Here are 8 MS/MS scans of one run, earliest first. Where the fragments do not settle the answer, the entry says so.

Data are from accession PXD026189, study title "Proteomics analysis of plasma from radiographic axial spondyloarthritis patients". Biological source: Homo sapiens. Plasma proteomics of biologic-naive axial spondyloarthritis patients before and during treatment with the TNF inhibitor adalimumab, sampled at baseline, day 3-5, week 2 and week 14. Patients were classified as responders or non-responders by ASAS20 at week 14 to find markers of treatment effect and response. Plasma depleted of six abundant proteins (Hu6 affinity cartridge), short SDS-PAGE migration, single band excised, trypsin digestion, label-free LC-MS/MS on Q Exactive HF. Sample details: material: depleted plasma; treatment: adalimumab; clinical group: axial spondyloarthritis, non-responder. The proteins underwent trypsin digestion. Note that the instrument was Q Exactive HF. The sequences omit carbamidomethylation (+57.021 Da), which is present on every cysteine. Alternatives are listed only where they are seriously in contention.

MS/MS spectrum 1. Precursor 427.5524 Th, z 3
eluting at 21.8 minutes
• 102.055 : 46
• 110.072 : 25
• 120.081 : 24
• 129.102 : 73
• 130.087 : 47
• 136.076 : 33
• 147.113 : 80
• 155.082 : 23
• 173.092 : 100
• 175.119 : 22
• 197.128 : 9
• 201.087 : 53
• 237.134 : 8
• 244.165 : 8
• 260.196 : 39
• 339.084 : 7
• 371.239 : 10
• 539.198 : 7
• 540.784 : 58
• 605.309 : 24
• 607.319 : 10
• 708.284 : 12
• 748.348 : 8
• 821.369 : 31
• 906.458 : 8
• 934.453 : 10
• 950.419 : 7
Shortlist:
  AEYRNNCLLK (prob. 99%)
Molecular formula: C54H89N17O17S
Monoisotopic mass: 1279.6343 Da
Mass error: +0.8 ppm
Peak annotations:
- y1, 147.113
- y2, 260.196
- y8(2+), 540.784
- y9(2+), 605.309
- b2, 201.087
- y1-H2O, 129.102
- y1-NH3, 130.087
- a2, 173.092
- immonium E, 102.055
- immonium Y, 136.076

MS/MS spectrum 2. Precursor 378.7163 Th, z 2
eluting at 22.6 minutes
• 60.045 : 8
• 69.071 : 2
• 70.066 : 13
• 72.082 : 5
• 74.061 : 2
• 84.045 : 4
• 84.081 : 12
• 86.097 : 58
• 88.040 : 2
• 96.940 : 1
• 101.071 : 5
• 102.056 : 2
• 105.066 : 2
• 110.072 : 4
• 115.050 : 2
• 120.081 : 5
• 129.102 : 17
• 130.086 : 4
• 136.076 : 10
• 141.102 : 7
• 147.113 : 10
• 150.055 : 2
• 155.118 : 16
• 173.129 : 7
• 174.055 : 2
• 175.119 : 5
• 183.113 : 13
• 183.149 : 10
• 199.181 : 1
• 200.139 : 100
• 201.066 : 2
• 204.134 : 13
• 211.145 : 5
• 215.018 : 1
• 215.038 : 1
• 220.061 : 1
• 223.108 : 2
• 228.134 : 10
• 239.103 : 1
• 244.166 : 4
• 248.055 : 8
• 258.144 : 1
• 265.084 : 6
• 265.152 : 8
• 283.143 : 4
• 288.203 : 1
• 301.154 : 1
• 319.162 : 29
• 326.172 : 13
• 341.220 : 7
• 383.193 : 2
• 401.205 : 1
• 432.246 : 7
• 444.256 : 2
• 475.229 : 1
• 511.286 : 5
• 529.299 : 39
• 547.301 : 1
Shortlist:
  NLPLDGK (prob. 99%)
Molecular formula: C33H57N9O11
Monoisotopic mass: 755.4178 Da
Mass error: +0.4 ppm
Peak annotations:
- y1, 147.113
- y2, 204.134
- y3, 319.162
- y4, 432.246
- y5, 529.299
- y5(2+), 265.152
- b2, 228.134
- y1-H2O, 129.102
- y1-NH3, 130.086
- y3-H2O, 301.154
- y5-H2O, 511.286
- a2, 200.139
- int(LP-CO), 183.149
- int(LP), 211.145
- int(PLD), 326.172
- int(PLDG), 383.193
- immonium P, 70.066
- immonium K-NH3, 84.081
- immonium L/I, 86.097
- immonium D, 88.040

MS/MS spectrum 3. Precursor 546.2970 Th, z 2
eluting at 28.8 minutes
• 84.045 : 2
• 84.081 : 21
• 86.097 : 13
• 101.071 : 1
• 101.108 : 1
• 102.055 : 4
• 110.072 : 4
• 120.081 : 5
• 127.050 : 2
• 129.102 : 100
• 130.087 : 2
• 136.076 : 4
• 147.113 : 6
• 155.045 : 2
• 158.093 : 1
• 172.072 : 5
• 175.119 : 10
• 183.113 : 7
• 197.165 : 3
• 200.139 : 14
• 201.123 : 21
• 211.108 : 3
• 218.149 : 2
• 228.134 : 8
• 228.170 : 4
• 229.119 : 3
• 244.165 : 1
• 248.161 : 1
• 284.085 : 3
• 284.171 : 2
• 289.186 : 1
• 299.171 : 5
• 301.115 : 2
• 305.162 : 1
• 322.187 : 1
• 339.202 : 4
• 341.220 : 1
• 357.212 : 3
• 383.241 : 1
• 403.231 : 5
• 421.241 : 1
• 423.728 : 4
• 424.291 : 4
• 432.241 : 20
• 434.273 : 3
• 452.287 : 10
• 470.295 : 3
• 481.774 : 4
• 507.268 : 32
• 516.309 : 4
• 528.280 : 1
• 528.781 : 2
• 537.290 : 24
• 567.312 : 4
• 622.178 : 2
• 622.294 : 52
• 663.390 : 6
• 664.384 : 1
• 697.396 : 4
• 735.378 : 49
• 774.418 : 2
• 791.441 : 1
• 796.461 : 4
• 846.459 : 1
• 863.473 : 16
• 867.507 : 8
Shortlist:
  EVKIDGQFR (prob. 99%)
Molecular formula: C48H78N14O15
Monoisotopic mass: 1090.5771 Da
Mass error: +2.1 ppm
Peak annotations:
- y1, 175.119
- y2, 322.187
- y4, 507.268
- y5, 622.294
- y6, 735.378
- y7, 863.473
- y7(2+), 432.241
- y8(2+), 481.774
- b2, 229.119
- b3, 357.212
- b4, 470.295
- y1-NH3, 158.093
- y2-NH3, 305.162
- y7-NH3(2+), 423.728
- b2-H2O, 211.108
- b3-H2O, 339.202
- b4-H2O, 452.287
- b5-H2O, 567.312
- a1, 102.055
- a2, 201.123
- prec-H2O(2+), 537.290
- int(VK), 228.170
- int(DGQ), 301.115
- immonium E-H2O, 84.045
- immonium K-NH3, 84.081
- immonium L/I, 86.097
- immonium Q, 101.071
- immonium K, 101.108
- immonium F, 120.081

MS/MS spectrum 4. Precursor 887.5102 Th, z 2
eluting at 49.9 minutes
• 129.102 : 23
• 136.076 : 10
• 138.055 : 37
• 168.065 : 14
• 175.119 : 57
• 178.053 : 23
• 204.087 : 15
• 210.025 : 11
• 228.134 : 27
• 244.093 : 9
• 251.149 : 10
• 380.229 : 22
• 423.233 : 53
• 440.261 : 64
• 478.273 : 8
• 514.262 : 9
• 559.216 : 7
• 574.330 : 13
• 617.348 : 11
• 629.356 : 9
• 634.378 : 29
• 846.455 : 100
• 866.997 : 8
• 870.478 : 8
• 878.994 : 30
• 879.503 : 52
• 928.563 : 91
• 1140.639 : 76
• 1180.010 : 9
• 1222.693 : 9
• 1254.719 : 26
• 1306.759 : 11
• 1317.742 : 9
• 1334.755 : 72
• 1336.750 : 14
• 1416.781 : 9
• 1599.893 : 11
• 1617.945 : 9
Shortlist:
  GVALHRPDVYLLPPAR (prob. 90%)
Molecular formula: C82H132N24O20
Monoisotopic mass: 1773.0050 Da
Mass error: +0.5 ppm
Peak annotations:
- y1, 175.119
- y4, 440.261
- y8, 928.563
- y10, 1140.639
- b3, 228.134
- b5, 478.273
- b6, 634.378
- b8, 846.455
- b12, 1334.755
- b15, 1599.893
- y4-NH3, 423.233
- y12-NH3, 1416.781
- b6-NH3, 617.348
- b12-NH3, 1317.742
- a2, 129.102
- a12, 1306.759
- prec-NH3(2+), 878.994
- int(LH), 251.149
- immonium Y, 136.076
- prec-NH3(2+) iso1, 879.503

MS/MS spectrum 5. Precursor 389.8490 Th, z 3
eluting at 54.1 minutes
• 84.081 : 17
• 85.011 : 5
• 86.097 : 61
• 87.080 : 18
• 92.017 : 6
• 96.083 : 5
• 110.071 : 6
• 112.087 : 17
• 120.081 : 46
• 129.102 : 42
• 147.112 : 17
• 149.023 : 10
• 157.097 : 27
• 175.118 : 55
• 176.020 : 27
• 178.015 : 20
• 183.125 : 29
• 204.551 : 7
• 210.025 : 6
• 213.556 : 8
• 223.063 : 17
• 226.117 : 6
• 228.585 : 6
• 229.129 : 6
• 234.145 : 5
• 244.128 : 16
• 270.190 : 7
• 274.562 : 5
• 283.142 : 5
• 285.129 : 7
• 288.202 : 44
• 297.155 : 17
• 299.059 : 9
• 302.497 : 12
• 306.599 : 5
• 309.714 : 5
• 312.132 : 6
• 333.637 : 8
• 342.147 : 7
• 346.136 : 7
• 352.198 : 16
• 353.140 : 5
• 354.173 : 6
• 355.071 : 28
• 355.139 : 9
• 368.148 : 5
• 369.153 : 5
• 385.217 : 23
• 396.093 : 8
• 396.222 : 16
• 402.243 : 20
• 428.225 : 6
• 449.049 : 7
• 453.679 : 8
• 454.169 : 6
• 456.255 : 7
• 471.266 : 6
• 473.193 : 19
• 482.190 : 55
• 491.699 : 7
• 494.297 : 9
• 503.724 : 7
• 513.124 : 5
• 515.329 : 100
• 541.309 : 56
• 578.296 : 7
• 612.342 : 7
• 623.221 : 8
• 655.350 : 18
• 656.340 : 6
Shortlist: unknown

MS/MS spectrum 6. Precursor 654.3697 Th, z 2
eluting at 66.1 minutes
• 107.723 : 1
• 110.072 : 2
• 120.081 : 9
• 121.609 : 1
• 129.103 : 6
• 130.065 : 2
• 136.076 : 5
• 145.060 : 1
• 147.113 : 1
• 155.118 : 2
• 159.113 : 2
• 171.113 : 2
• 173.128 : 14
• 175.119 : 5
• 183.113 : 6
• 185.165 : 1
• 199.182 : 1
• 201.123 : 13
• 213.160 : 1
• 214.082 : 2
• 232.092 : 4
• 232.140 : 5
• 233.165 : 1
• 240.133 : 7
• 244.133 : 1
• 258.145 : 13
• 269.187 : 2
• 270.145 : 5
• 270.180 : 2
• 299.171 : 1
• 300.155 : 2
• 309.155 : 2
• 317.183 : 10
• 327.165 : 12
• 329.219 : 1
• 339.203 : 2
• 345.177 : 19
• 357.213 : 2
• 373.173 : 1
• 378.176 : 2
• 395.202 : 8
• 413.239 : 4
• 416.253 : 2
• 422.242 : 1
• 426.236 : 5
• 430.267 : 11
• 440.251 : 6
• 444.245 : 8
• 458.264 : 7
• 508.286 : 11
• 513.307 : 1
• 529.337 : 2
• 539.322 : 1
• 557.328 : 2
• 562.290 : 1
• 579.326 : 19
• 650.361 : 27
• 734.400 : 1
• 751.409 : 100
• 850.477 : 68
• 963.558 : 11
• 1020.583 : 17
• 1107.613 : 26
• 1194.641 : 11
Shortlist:
  LSSGLVTAALYGR (prob. 99%)
Molecular formula: C58H98N16O18
Monoisotopic mass: 1306.7245 Da
Mass error: +0.3 ppm
Peak annotations:
- y1, 175.119
- y2, 232.140
- y3, 395.202
- y4, 508.286
- y5, 579.326
- y6, 650.361
- y7, 751.409
- y8, 850.477
- y9, 963.558
- y10, 1020.583
- y11, 1107.613
- y12, 1194.641
- b2, 201.123
- b4, 345.177
- b5, 458.264
- b6, 557.328
- y3-NH3, 378.176
- b2-H2O, 183.113
- b3-H2O, 270.145
- b4-H2O, 327.165
- b5-H2O, 440.251
- b6-H2O, 539.322
- a2, 173.128
- a4, 317.183
- a5, 430.267
- a6, 529.337
- int(SG), 145.060
- int(GL), 171.113
- int(LV-CO), 185.165
- int(LV), 213.160
- int(SSG-H2O), 214.082
- int(SSG), 232.092
- int(SGL-H2O), 240.133
- int(SGL), 258.145
- int(GLV), 270.180
- int(SGLV), 357.213
- immonium Y, 136.076

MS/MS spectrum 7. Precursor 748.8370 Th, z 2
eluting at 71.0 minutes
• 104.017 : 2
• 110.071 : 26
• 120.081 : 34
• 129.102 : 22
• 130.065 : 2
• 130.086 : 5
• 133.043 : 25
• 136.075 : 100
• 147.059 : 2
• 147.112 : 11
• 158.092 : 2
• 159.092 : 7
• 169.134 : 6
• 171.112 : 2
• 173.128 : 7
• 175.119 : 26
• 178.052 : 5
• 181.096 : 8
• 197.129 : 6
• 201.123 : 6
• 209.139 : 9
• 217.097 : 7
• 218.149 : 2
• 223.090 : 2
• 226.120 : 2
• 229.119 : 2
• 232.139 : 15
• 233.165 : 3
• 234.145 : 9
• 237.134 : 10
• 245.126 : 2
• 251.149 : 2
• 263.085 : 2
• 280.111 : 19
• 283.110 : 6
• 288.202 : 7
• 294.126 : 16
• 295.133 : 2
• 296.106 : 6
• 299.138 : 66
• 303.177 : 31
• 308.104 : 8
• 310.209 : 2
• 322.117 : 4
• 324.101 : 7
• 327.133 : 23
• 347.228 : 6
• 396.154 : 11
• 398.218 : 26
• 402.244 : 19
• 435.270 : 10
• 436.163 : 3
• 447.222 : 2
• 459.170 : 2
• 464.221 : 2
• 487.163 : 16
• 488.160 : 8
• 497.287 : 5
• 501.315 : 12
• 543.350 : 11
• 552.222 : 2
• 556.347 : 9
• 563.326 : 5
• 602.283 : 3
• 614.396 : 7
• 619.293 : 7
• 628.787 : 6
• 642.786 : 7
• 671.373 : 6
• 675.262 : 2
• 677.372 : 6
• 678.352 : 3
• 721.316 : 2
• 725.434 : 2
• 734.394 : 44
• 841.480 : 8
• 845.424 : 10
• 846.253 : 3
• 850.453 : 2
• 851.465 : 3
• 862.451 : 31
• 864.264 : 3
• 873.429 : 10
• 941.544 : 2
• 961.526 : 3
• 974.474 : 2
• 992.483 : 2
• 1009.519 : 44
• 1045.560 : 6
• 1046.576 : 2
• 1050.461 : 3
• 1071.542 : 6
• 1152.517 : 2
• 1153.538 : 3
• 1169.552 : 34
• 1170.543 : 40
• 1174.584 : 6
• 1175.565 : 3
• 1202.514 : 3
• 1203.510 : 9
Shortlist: not identified

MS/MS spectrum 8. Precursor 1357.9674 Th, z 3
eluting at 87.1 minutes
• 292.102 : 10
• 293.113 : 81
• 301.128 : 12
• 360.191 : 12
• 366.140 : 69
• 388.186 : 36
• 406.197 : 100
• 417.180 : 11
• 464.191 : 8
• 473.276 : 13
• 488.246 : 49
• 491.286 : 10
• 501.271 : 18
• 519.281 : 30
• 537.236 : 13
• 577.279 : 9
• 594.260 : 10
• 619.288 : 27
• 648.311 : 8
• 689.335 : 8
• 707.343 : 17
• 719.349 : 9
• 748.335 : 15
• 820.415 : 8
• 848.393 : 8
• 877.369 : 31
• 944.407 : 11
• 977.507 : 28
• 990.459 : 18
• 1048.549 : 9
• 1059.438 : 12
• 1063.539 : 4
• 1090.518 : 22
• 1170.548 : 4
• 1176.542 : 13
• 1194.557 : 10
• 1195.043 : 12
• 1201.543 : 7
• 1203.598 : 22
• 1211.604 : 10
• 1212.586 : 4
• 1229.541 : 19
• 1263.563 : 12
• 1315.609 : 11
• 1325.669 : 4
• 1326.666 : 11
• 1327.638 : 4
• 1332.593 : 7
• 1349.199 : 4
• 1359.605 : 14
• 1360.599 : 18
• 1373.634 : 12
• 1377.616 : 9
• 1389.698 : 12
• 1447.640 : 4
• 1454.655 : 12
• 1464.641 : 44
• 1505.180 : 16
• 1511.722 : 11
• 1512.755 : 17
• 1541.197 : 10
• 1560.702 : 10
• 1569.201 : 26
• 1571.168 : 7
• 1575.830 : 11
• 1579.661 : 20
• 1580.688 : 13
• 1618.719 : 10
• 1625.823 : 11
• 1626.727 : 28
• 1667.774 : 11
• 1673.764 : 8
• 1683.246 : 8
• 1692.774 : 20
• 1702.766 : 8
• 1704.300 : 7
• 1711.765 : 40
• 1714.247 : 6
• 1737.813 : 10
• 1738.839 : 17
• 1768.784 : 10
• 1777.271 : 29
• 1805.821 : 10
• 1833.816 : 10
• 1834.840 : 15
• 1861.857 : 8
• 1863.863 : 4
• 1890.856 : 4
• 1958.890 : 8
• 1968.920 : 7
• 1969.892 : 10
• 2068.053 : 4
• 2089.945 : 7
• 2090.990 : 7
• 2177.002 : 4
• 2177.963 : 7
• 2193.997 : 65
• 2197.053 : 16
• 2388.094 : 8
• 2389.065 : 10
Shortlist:
  EYLIMGLDGATYDLEGHPQYLLDSNSWIEEMPSER (prob. 90%)
Molecular formula: C180H267N43O61S2
Monoisotopic mass: 4070.8554 Da
Mass error: +6.1 ppm
Peak annotations:
- y4, 488.246
- y5, 619.288
- y6, 748.335
- y7, 877.369
- y8, 990.459
- y9, 1176.542
- y10, 1263.563
- y11, 1377.616
- y12, 1464.641
- y13, 1579.661
- y14, 1692.774
- y15, 1805.821
- y16, 1968.920
- y18, 2193.997
- y20, 2388.094
- y20(2+), 1194.557
- y22(2+), 1315.609
- y24(2+), 1454.655
- y25(2+), 1505.180
- y27(2+), 1569.201
- y28(2+), 1626.727
- y29(2+), 1683.246
- y30(2+), 1711.765
- y31(2+), 1777.271
- y32(2+), 1833.816
- b2, 293.113
- b3, 406.197
- b4, 519.281
- b6, 707.343
- b7, 820.415
- b12, 1327.638
- y11-H2O, 1359.605
- y11-NH3, 1360.599
- y12-NH3, 1447.640
- y18-NH3, 2177.002
- y27-NH3(2+), 1560.702
- y30-H2O(2+), 1702.766
- y31-NH3(2+), 1768.784
- b3-H2O, 388.186
- b4-H2O, 501.271
- b6-H2O, 689.335
- a4, 491.286
- int(MGLD), 417.180